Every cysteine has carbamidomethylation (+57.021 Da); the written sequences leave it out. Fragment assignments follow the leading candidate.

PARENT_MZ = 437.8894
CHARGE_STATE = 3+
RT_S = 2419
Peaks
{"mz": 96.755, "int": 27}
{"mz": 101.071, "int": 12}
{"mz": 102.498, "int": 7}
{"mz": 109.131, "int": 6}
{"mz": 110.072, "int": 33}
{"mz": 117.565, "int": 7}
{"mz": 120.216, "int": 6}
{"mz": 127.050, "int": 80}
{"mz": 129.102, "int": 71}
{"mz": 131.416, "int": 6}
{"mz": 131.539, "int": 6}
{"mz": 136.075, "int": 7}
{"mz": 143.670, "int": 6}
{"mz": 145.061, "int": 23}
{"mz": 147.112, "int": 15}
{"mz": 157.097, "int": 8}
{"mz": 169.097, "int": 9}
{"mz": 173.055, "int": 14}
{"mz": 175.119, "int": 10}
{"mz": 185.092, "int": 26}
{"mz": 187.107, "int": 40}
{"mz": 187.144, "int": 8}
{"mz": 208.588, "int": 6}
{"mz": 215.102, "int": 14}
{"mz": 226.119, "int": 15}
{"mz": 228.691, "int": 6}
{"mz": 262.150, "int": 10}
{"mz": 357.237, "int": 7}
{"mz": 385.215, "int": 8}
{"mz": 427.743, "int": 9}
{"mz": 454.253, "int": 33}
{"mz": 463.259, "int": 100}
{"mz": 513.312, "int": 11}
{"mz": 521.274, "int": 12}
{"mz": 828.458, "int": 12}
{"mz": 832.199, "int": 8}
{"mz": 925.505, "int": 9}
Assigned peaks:
  110.072 Imm-H
  129.102 y1-H2O
  145.061 a2
  147.112 y1
  173.055 b2
  385.215 y3
  454.253 y8-H2O^2+
  463.259 y8^2+
  513.312 y4
  828.458 y7
  925.505 y8
Best candidate: GDVDPSIDKHTK [confident, 99%]
Elemental formula: C55H90N16O21
Theoretical neutral mass: 1310.6466 Da
Precursor error: -0.2 ppm
Matched intensity: 48%
Bonds covered: 6 of 11

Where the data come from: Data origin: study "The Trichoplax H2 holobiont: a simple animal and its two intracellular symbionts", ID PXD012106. The analysed material came from Trichoplax sp. H2. The sample: material: whole animals. enzyme=trypsin. Spectra were acquired by HCD fragmentation; the instrument was Q Exactive.